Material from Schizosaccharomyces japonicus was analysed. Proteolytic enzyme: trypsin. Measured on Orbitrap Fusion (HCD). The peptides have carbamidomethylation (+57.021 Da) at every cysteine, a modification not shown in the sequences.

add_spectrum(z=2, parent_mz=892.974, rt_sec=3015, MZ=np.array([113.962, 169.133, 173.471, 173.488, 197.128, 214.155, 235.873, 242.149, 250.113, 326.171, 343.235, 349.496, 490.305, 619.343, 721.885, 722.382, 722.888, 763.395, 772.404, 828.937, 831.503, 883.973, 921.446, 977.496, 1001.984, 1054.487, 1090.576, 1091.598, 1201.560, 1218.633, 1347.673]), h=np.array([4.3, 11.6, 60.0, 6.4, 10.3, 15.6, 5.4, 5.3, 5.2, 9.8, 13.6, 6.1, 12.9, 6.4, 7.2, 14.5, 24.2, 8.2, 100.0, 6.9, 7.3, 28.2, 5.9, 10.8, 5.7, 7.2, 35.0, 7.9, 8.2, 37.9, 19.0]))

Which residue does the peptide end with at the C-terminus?
It is lysine (K).

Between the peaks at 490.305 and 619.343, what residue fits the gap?
It works out to 129.038, which fits glutamate (E) (residue mass 129.043).

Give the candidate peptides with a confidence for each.
QLPVEGAGSDVLEFPVK
Assignment confidence: confident
Close rivals: none

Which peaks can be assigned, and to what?
int PV-CO = 169.133, int PV = 197.128, a2 = 214.155, b2 = 242.149, int PVE = 326.171, y3 = 343.235, y4 = 490.305, y5 = 619.343, y15-H2O^2 = 763.395, y15^2 = 772.404, y16^2 = 828.937, y7 = 831.503, parent-H2O^2 = 883.973, y10 = 1090.576, y12 = 1218.633, y13 = 1347.673

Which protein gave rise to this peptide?
Proteasome interacting protein (txc1, B6K5L4), residues 121 to 137.

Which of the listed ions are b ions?
b2.